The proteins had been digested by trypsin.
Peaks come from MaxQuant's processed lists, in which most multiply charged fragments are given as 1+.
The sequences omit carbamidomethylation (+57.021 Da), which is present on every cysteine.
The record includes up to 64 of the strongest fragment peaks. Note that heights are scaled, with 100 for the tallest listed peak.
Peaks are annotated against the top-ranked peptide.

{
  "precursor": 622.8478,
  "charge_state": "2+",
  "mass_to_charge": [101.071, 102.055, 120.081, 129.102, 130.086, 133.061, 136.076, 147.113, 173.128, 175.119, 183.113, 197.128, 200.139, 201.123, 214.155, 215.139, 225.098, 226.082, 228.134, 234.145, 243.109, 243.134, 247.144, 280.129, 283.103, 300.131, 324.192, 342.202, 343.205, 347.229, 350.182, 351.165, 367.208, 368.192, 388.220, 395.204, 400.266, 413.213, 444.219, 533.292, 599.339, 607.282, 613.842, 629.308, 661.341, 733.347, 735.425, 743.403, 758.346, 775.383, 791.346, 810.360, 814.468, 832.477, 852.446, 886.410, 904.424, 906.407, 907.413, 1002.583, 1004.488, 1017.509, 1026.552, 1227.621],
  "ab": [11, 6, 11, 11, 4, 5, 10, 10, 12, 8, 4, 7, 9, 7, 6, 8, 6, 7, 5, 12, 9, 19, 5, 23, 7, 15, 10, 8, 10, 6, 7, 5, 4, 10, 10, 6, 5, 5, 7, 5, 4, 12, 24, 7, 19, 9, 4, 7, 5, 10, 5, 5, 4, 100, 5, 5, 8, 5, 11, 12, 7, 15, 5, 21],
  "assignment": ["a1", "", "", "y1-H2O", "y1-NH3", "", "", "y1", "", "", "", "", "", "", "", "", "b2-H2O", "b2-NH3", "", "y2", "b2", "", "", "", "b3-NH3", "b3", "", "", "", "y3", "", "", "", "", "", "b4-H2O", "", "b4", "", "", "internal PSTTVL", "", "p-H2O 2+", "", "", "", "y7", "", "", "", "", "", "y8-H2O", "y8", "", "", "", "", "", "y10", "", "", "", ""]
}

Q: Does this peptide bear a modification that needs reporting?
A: No.

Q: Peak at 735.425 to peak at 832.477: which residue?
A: For a gap of 97.052, the match is proline (P), with residue mass 97.053.

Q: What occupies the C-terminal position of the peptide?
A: K = lysine.

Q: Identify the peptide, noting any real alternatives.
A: QNGLPSTTVLSK [firm]

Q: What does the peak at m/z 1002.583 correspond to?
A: Assignment for m/z 1002.583: y10, i.e. the last 10 residues (GLPSTTVLSK), charge 1+.

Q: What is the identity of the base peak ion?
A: Ion y8 is the peak at m/z 832.477: the last 8 residues (PSTTVLSK), charge 1+.